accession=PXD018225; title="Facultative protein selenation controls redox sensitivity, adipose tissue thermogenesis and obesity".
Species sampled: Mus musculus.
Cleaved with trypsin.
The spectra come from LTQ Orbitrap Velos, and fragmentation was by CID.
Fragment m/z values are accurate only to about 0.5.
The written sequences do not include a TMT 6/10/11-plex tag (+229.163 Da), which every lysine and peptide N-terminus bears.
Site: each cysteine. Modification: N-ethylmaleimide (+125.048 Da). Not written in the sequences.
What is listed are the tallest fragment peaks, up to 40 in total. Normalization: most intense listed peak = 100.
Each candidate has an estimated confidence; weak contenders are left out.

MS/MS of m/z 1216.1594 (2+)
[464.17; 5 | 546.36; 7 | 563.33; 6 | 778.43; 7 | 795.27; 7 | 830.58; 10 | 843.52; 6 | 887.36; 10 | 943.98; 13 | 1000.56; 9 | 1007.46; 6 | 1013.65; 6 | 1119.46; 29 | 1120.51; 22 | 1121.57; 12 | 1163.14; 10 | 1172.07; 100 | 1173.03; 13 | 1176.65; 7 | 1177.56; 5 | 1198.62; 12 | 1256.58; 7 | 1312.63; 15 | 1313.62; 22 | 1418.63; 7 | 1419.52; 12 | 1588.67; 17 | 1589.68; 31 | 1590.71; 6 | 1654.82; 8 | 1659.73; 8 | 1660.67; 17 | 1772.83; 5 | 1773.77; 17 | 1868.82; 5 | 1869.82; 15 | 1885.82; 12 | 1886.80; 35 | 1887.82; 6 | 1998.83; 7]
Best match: YAVGSACIGGGQGIALIIQNTA
Posterior probability: 0.90
Chemical formula: C104[13C]4H176N27[15N]O33S | Protein's organism: Mus musculus | Stretches of unproven order: Y1-A2, G4-A6, C7-I8, G11-Q12, G13-I14, I18-A22
Fragment ions: 843.52: y8 | 1013.65: y10 | 1198.62: y12 | 1312.63: y14 | 464.17: b2 | 563.33: b3 | 778.43: b6 | 1119.46: b8 | 1176.65: b9 | 1418.63: b12 | 1588.67: b14 | 1659.73: b15 | 1772.83: b16 | 1885.82: b17 | 1120.51: b8 M+1 | 1177.56: b9 M+1